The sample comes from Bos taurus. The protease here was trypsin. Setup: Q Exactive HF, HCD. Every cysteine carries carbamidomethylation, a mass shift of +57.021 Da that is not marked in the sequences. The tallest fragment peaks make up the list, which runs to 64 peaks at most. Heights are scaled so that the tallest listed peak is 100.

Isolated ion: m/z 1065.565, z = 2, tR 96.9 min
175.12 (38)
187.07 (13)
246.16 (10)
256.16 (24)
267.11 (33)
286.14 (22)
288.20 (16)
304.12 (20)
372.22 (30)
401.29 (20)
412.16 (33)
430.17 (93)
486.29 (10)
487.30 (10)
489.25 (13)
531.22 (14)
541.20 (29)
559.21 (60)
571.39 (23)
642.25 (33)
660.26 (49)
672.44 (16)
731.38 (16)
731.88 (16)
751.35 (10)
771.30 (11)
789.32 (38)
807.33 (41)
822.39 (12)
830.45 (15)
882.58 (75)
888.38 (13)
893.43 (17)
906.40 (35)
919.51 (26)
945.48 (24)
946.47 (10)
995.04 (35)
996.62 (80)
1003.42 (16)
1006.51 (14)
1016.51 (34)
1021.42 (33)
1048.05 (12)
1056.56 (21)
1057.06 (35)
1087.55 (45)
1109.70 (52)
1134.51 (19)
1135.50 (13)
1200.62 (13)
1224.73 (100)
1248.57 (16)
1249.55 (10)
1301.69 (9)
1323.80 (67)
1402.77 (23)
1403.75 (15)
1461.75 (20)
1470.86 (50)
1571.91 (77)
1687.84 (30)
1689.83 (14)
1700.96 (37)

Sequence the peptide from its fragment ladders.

The precursor is at m/z 1065.565, its charge is 2+, and its neutral mass is 2129.115 Da.

y ladder as read from the C-terminus, with water plus a proton (19.018) as the base:
y1 175.12: +156.10 = R
y2 288.20: +113.08 = L/I
y3 401.29: +113.09 = L/I
y5 571.39: +170.10 = a mass that would fit A + V, or G + L/I
y6 672.44: +101.05 = T
y8 882.58: +210.14 = a mass that would fit L/I + P
y9 996.62: +114.04 = N
y10 1109.70: +113.08 = L/I
y11 1224.73: +115.03 = D
y12 1323.80: +99.07 = V
y13 1470.86: +147.06 = F
y14 1571.91: +101.05 = T
y15 1700.96: +129.05 = E
From the last y ion up to MH+: 429.16 = an unresolved gap

b series, read from the N-terminus, beginning at a proton (1.007):
b? 430.17: +429.16 = an unresolved gap
b? 559.21: +129.04 = E
b? 660.26: +101.05 = T
b? 807.33: +147.07 = F
b? 906.40: +99.07 = V
b? 1021.42: +115.02 = D
b? 1134.51: +113.09 = L/I

Reading, N- to C-terminus: [429.16 Da]ETFVDLN[210.14 Da]T[170.10 Da]LLR (unresolved stretches are given as masses). Mass does not tell L from I, so L stands for either.

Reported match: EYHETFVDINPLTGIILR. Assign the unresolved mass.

EYH accounts for the 429.16 gap (calc. 429.165).
PL accounts for the 210.14 gap (calc. 210.137).
GI accounts for the 170.10 gap (calc. 170.106).
The peptide's calculated mass is 2129.116 Da.

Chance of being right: 99%
Assignments: y1 (175.12); internal-HE (267.11); y2 (288.20); y3 (401.29); b3-H2O (412.16); b3 (430.17); a4 (531.22); b4-H2O (541.20); b4 (559.21); y5 (571.39); b5-H2O (642.25); b5 (660.26); y6 (672.44); b6-H2O (789.32); b6 (807.33); y8 (882.58); b7-H2O (888.38); b7 (906.40); y16++ (919.51); y9 (996.62); b8-H2O (1003.42); b8 (1021.42); precursor-H2O++ (1056.56); precursor-H2O++ isotope (1057.06); y10 (1109.70); b9 (1134.51); y11 (1224.73); y12 (1323.80); y13 (1470.86); y14 (1571.91); y15 (1700.96)